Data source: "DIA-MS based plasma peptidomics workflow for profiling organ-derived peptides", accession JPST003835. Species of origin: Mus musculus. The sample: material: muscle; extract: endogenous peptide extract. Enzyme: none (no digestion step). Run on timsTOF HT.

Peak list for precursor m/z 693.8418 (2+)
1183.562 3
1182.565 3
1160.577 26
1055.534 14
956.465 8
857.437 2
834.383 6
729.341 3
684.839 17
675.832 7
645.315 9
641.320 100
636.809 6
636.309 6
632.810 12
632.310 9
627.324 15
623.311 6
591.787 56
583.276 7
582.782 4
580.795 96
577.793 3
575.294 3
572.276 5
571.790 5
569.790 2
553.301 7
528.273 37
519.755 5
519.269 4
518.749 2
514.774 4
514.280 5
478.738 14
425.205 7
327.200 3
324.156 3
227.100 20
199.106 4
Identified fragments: [(834.38, "y7"), (1160.58, "y10"), (580.80, "y10++"), (645.32, "y11++"), (227.10, "b2"), (324.16, "b3"), (425.21, "b4"), (553.30, "b5"), (1182.57, "b10"), (591.79, "b10++"), (641.32, "b11++"), (571.79, "y10-H2O++"), (572.28, "y10-NH3++"), (636.31, "y11-H2O++"), (636.81, "y11-NH3++"), (518.75, "b9-NH3++"), (582.78, "b10-H2O++"), (583.28, "b10-NH3++"), (632.31, "b11-H2O++"), (632.81, "b11-NH3++"), (199.11, "a2"), (684.84, "precursor-H2O++"), (327.20, "internal PTK"), (1183.56, "b10 isotope")]
Candidates, best first: {"PEPTKKEENEVS": 0.99}
Modifications: none; Molecular formula: C58H95N15O24; Precursor error: +1.2 ppm; Explained intensity: 76%; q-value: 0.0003; Protein: Myosin-binding protein C, slow-type (Mybpc1, A0A571BEN1); Protein positions: 2-13